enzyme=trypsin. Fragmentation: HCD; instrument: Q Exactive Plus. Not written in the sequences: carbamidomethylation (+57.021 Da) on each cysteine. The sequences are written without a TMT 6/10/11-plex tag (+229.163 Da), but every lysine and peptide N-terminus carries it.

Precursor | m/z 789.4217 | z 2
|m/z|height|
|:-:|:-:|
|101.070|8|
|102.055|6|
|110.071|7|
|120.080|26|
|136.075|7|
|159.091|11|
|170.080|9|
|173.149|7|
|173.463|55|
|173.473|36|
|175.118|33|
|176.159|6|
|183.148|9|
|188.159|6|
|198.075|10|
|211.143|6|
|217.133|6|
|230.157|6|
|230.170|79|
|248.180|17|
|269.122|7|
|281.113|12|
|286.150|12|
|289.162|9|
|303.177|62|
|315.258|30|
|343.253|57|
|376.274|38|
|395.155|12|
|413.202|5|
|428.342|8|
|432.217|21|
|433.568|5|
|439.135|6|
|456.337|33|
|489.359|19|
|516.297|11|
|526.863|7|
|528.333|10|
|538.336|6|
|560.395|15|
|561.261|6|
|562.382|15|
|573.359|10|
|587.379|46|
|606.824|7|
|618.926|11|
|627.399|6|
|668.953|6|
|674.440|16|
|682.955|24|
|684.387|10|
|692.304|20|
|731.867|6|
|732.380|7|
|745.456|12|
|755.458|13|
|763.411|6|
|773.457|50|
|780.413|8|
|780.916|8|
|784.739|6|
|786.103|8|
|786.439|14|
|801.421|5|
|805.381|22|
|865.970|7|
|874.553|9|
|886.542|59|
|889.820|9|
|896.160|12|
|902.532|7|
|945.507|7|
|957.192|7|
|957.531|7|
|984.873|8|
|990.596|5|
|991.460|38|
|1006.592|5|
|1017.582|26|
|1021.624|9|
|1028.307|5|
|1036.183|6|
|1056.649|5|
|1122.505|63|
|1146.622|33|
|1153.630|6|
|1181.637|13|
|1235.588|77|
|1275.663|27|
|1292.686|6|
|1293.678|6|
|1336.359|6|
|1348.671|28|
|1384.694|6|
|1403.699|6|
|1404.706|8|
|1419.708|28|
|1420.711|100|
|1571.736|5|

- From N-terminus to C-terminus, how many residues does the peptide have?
  10 residues long.

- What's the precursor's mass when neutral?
  1576.829 Da, where the mass equals 2 times (m/z − 1.00728).

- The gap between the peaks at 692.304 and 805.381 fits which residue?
  Observed 113.077, residue mass 113.084, matched to leucine or isoleucine (L/I).

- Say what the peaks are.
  {"y(1)+ +R": 175.12, "y(2)+ +Q": 303.18, "y(3)+ +E": 432.22, "y(4)+ +E": 561.26, "y(5)+ +M": 692.30, "y(6)+ +L": 805.38, "y(7)+ +W": 991.46, "y(8)+ +M": 1122.51, "y(9)+ +L": 1235.59, "b(1)+ +L": 343.25, "b(2)+ +L": 456.34, "b(3)+ +M": 587.38, "b(4)+ +W": 773.46, "b(5)+ +L": 886.54, "b(6)+ +M": 1017.58, "b(7)+ +E": 1146.62, "b(8)+ +E": 1275.66, "y(2)-NH3+": 286.15, "a(1)+": 315.26, "a(2)+": 428.34, "a(4)+": 745.46, "p-H2O++": 780.41, "imm(Q)": 101.07, "imm(E)": 102.06, "imm(W)": 159.09, "cleaved tag": 230.17, "p-H2O++ iso1": 780.92}

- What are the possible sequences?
  * LLMWLMEEQR	99%

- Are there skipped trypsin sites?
  No.